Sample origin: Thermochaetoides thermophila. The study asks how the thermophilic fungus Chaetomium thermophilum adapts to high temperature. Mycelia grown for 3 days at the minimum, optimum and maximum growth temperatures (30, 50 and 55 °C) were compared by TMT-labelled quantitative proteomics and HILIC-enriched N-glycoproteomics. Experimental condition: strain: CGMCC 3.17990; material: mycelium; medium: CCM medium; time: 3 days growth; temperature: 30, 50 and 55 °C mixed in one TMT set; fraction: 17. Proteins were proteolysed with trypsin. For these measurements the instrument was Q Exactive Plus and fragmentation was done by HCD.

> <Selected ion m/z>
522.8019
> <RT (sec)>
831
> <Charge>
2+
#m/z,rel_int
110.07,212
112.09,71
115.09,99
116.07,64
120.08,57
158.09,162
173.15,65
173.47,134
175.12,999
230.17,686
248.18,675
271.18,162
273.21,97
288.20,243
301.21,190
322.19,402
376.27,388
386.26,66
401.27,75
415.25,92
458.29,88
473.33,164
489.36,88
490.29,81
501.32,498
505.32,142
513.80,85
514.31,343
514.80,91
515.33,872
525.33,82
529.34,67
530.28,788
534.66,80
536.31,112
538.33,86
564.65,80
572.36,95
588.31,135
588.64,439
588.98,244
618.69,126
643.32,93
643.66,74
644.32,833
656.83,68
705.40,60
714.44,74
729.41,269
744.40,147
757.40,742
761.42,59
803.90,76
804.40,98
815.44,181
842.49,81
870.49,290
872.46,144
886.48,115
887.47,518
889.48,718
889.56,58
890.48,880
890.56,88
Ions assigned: {"y1": 175.12, "y2": 288.20, "y4": 515.33, "y6": 744.40, "b1": 301.21, "b2": 415.25, "b3": 530.28, "b4": 644.32, "b5": 757.40, "b6": 870.49, "y1-NH3": 158.09, "y2-NH3": 271.18, "a1": 273.21, "a5": 729.41, "a6": 842.49, "precursor-H2O^2+": 513.80, "imm(R-NH3)": 112.09, "tag ion": 230.17}
Best hit: [TMT6plex]-ANDNLLR (prob. 98%)
PTMs: a TMT 6/10/11-plex tag on the N-terminus
Formula: C41[13C]4H78N13[15N]O14
Calculated monoisotopic mass: 1043.5926 Da
Bonds covered: 6 of 6
From protein: Chromo domain-containing protein (CTHT_0028380, G0S7J6)
Position in protein: 1180-1186
Species: Chaetomium thermophilum
Neutral mass: 1043.589 Da